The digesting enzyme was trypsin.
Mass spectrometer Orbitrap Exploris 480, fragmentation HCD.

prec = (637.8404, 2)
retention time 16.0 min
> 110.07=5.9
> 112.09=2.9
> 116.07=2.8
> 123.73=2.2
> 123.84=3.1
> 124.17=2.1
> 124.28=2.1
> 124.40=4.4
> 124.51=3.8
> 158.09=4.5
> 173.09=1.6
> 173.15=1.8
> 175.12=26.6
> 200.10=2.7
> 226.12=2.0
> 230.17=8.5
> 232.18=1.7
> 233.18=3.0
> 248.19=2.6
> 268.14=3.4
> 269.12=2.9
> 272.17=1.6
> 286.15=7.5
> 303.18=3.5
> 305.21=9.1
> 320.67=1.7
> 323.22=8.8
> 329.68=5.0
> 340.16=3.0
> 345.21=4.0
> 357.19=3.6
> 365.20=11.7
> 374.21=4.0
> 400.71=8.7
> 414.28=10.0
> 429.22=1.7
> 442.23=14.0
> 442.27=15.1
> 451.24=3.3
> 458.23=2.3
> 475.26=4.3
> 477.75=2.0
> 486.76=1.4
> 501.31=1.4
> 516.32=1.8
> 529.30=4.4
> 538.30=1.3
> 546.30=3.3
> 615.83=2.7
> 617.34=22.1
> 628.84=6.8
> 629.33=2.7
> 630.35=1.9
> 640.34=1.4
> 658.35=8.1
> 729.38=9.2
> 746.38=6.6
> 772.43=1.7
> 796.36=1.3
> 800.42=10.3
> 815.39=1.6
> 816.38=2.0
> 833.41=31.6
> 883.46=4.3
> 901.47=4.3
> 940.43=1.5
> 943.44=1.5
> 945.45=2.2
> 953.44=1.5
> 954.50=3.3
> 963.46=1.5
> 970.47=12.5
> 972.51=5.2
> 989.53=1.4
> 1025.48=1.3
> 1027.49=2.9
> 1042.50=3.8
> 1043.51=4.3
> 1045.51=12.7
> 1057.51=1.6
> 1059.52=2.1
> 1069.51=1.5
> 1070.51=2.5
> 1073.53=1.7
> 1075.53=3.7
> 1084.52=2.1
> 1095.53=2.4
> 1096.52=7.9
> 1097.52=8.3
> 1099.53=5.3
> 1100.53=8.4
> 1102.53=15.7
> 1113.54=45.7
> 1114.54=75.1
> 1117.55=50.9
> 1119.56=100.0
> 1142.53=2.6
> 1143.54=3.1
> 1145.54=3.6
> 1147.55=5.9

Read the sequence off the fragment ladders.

Taking the precursor at m/z 637.8404 with its charge of 2+, we get a neutral mass of 1273.666 Da.

Starting from water plus a proton (19.018), the y series reads from the C-terminus:
y1 175.12: +156.10 = R
y2 303.18: +128.06 = Q
y3 374.21: +71.03 = A
y4 475.26: +101.05 = T
y5 546.30: +71.04 = A
y6 617.34: +71.04 = A
y7 746.38: +129.04 = E
y8 833.41: +87.03 = S
Interval from the last y ion to the full peptide (MH+): 441.26 = H with the terminal +304.21

b series read N-terminus first; origin at a proton (1.007):
b1 442.27: +441.26 = H with the terminal +304.21
b2 529.30: +87.03 = S
b3 658.35: +129.05 = E
b4 729.38: +71.03 = A
b5 800.42: +71.04 = A
b6 901.47: +101.05 = T
b7 972.51: +71.04 = A
Last b -> MH+ - H2O (whole peptide): 284.15 = a gap (could be Q + R, in either order)

Answer: the peptide is (tmtpro)-HSEAATAQR, with calculated mass 1273.670 Da.

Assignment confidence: very strong
Annotation:
110.07 → H immonium
112.09 → R-NH3 immonium
158.09 → y1-NH3
175.12 → y1
286.15 → y2-NH3
303.18 → y2
305.21 → cleaved tag
357.19 → y3-NH3
365.20 → b4^2
374.21 → y3
400.71 → b5^2
414.28 → a1
442.23 → b6-H2O^2
442.27 → b1
451.24 → b6^2
458.23 → y4-NH3
475.26 → y4
477.75 → b7-H2O^2
486.76 → b7^2
501.31 → a2
529.30 → b2
546.30 → y5
617.34 → y6
628.84 → precursor-H2O^2
629.33 → precursor-NH3^2
630.35 → a3
640.34 → b3-H2O
658.35 → b3
729.38 → b4
746.38 → y7
772.43 → a5
800.42 → b5
815.39 → y8-H2O
816.38 → y8-NH3
833.41 → y8
883.46 → b6-H2O
901.47 → b6
954.50 → b7-H2O
972.51 → b7